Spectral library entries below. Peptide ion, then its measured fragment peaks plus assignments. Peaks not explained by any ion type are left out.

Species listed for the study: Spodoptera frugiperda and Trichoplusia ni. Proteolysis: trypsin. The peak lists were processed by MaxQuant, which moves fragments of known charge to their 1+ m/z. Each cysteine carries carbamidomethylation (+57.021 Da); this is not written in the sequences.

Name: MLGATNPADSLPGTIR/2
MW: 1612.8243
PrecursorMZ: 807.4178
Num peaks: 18
175.119 19 y1
216.099 20 int TN
217.137 156 a2
230.115 35 int GAT
242.149 17 int LGA
245.132 60 b2
302.155 146 b3
513.780 29 y10(2+)
526.301 21 y5-NH3
543.327 249 y5
656.408 23 y6
743.448 208 y7
858.470 108 y8
929.514 130 y9
1026.559 999 y10
1140.591 129 y11
1241.646 135 y12
1369.713 162 y14
Estimated confidence: very strong, 99%